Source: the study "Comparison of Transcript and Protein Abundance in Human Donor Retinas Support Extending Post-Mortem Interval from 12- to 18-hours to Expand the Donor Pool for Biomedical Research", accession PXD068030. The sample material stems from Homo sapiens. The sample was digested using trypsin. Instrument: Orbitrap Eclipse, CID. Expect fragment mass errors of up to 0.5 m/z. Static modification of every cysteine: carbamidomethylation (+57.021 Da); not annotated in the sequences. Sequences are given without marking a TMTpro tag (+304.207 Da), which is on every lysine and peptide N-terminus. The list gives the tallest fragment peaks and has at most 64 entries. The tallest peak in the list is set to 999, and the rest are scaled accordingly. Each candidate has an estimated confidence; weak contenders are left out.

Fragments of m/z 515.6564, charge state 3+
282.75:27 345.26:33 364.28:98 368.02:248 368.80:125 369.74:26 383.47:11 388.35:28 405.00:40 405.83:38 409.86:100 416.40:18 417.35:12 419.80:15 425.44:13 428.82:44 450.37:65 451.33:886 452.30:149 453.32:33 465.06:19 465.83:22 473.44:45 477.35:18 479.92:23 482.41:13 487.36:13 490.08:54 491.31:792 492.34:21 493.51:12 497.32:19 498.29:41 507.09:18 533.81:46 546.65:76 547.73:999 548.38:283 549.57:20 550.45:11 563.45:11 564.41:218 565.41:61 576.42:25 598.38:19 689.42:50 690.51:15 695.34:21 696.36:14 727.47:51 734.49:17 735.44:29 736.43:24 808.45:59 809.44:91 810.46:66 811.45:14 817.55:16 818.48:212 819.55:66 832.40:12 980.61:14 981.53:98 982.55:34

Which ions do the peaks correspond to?
451.33,y1
564.41,y2
282.75,y2^2
727.47,y3
364.28,y3^2
428.82,y4^2
689.42,b4
345.26,b4^2
818.48,b5
409.86,b5^2
981.53,b6
491.31,b6^2
547.73,b7^2
548.38,a3
452.30,y1+i
565.41,y2+i
690.51,b4+i
819.55,b5+i
982.55,b6+i

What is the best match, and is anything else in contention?
ASLIEYIK
Match confidence: 0.98

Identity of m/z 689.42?
The peak at m/z 689.42 comes from b4, that is, the first 4 residues (ASLI), charge 1+.

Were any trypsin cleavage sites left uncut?
No missed cleavages.